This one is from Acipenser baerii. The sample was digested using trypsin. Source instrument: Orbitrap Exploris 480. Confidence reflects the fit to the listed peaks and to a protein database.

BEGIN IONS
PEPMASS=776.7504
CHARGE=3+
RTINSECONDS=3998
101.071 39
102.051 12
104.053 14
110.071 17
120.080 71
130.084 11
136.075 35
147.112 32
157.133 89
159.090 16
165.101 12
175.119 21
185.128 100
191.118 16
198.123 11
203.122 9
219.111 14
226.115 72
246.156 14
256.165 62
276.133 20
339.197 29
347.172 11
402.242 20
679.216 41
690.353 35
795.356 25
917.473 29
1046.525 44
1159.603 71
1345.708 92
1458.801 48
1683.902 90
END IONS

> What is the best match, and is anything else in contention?
ALAFQNPQISVLENLHTAAYK
Probability correct: 99%
Next best: none

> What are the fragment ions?
immonium Q at 101.071 | immonium H at 110.071 | immonium F at 120.080 | immonium Y at 136.075 | y1 at 147.112 | a2 at 157.133 | b2 at 185.128 | int(AF-CO) at 191.118 | int(AF) at 219.111 | b3 at 256.165 | int(FQ) at 276.133 | int(AFQ) at 347.172 | y6 at 690.353 | y8 at 917.473 | y9 at 1046.525 | y10 at 1159.603 | y12 at 1345.708 | y13 at 1458.801 | y15 at 1683.902

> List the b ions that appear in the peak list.
b2 and b3.

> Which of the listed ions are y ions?
y1, y6, y8, y9, y10, y12, y13 and y15.